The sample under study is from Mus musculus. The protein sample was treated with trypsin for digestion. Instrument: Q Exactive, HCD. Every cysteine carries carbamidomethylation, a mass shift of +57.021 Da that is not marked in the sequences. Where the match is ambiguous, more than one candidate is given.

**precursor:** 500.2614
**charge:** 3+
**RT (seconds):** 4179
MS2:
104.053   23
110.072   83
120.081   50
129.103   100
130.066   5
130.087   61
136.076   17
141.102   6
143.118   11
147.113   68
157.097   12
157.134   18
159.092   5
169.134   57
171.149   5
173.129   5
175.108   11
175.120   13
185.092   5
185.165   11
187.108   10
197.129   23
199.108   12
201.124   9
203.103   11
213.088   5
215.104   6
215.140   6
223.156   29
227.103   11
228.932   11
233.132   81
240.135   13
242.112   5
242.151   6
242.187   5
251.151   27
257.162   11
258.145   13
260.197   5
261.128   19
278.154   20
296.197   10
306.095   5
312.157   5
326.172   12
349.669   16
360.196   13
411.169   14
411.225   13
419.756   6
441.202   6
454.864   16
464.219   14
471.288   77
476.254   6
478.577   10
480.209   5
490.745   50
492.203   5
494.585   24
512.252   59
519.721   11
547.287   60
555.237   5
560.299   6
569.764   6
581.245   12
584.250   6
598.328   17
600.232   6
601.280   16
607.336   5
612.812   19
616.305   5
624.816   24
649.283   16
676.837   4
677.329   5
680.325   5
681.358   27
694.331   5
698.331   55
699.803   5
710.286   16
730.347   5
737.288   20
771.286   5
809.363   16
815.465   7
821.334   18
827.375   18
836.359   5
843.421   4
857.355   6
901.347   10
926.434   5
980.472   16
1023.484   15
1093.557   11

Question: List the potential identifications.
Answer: HLESRVEEIMQK [very high]

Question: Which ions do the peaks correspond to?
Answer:
ion	m/z
y_1	147.11
y_9++	560.30
y_10++	624.82
y_11++	681.36
b_2	251.15
b_8	980.47
b_8++	490.75
b_9	1093.56
b_9++	547.29
b_10++	612.81
b_11++	676.84
y_1-H2O	129.10
y_1-NH3	130.09
y_2-H2O	257.16
y_2-NH3	258.15
y_10-NH3++	616.31
a_2	223.16
p-NH3+++	494.59
imm. M	104.05
imm. H	110.07

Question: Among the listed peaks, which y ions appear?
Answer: y1, y9, y10 and y11.

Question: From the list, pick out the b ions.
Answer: b2, b8, b9, b10 and b11.